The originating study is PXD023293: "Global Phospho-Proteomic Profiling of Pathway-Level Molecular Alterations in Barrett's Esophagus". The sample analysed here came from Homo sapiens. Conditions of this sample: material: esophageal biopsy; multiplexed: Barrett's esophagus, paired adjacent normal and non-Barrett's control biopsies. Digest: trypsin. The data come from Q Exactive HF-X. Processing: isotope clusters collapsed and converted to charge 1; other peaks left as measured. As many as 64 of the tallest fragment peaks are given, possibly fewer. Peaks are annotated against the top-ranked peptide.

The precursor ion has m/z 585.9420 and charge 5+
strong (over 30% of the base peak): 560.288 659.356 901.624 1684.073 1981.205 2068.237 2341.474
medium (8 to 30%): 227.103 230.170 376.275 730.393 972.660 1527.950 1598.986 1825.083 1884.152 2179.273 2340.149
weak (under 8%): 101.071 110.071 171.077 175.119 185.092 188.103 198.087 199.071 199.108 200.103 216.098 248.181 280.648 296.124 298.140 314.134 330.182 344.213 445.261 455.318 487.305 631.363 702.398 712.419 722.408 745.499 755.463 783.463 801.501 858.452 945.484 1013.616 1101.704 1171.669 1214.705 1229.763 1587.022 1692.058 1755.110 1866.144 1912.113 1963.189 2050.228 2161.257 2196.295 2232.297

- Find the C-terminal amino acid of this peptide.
  K, that is, lysine.

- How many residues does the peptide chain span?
  19 residues in total.

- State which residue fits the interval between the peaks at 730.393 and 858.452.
  The residue matching the gap of 128.059 is glutamine (Q), residue mass 128.059.

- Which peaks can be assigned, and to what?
  1981.205 is y12 | 1684.073 is y9 | 560.288 is b3 | 659.356 is b4 | 2068.237 is y13 | 901.624 is y4 | 730.393 is b5 | 972.660 is y5 | 230.170 is cleaved tag | 1884.152 is y11 | 2179.273 is y14-NH3 | 227.103 is int(PE) | 376.275 is y1 | 858.452 is b6 | 101.071 is immonium Q | 298.140 is int(PEA) | 1101.704 is y6 | 200.103 is int(AQ) | 945.484 is b7 | 1587.022 is y8 | 1229.763 is y7 | 199.108 is int(PE-CO) | 1866.144 is y11-H2O | 344.213 is b1 | 1755.110 is y10 | 445.261 is b2 | 631.363 is a4 | 2196.295 is y14 | 314.134 is int(SPE) | 2050.228 is y13-H2O | 712.419 is int(PK[TMT6plex]QE) | 216.098 is int(QS) | 185.092 is int(SP) | 296.124 is int(SPE-H2O) | 455.318 is int(PK[TMT6plex]) | 1963.189 is y12-H2O | 702.398 is a5 | 188.103 is int(QS-CO) | 198.087 is int(QS-H2O)

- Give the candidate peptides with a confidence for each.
  [TMT6plex]-NTDVAQSPEAPK[TMT6plex]QEAPAK[TMT6plex]K[TMT6plex]
Assignment confidence: 0.99

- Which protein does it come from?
  Ribosome-binding protein 1 (RRBP1, Q9P2E9), residues 609 to 627.

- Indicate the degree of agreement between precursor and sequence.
  Calc. m/z 585.9421, error -0.2 ppm.